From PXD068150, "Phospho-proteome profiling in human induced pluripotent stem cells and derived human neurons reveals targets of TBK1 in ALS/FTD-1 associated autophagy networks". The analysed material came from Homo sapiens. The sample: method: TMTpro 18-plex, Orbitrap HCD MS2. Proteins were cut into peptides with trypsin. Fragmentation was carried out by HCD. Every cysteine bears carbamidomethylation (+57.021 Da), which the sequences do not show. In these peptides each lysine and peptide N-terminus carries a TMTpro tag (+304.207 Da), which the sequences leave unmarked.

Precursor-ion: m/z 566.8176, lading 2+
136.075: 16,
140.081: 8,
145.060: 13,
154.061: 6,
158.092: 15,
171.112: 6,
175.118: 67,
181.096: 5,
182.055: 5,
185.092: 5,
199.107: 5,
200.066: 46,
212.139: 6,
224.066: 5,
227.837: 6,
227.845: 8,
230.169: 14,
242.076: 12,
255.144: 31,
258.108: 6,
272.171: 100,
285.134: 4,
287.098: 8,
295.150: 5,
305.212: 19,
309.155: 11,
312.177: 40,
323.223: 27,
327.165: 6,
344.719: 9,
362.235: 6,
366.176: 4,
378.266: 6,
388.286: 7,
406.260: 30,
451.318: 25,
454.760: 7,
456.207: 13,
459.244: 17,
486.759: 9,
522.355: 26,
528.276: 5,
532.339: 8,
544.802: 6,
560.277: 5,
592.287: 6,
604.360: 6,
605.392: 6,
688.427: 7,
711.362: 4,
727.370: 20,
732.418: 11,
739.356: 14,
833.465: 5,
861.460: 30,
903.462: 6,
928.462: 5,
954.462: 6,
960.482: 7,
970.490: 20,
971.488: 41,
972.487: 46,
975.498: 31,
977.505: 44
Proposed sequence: TPTQEPR [firm, 98%]
Backbone bonds with an ion: 5 of 6
Protein match: Patatin-like phospholipase domain-containing protein 6 (PNPLA6, Q8IY17)
Protein positions: 464-470
Residues the ladder does not order: P2-T3
Explained peaks: {"158.092": "y1-NH3+", "175.118": "y1+", "255.144": "y2-NH3+", "272.171": "y2+", "305.212": "intact tag", "309.155": "internal PTQ-H2O", "327.165": "internal PTQ", "378.266": "a1+", "406.260": "b1+", "456.207": "internal PTQE", "604.360": "b3+", "727.370": "y6+", "732.418": "b4+", "833.465": "a5+", "861.460": "b5+"}